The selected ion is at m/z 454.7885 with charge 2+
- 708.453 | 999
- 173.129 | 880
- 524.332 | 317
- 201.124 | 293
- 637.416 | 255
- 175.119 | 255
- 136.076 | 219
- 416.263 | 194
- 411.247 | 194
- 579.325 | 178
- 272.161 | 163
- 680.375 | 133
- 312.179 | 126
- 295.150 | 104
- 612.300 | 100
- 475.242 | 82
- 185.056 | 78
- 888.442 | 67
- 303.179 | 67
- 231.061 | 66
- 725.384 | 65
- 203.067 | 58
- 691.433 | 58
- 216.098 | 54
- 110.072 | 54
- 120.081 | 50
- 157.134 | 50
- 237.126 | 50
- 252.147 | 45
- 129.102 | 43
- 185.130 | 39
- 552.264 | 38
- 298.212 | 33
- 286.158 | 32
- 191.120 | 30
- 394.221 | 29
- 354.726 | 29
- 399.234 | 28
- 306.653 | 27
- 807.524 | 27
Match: TVALLVHR
Chance of being right: 0.99
Other possibilities: none in contention
PTMs: none
Precursor mass error: +2.3 ppm
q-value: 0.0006
Neutral mass: 907.562 Da
Order taken from the database: none
Peaks accounted for: 175.119 (y1) | 312.179 (y2) | 411.247 (y3) | 524.332 (y4) | 637.416 (y5) | 708.453 (y6) | 354.726 (y6++) | 807.524 (y7) | 201.124 (b2) | 272.161 (b3) | 295.150 (y2-NH3) | 394.221 (y3-NH3) | 691.433 (y6-NH3) | 173.129 (a2) | 157.134 (internal AL-CO) | 185.130 (internal AL) | 298.212 (internal ALL) | 110.072 (H immonium)

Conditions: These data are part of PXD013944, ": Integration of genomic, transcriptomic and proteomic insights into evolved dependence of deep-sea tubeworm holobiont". Trophosome proteins extracted, separated by SDS-PAGE, in-gel trypsin digested; LC-MS/MS on LTQ Orbitrap; Mascot search against host and symbiont databases, emPAI quantitation. Sample details: organism: Paraescarpia echinospica with endosymbiont; material: trophosome; setting: deep-sea cold seep. Digestion of the proteins employed trypsin. Note that the instrument was LTQ Orbitrap.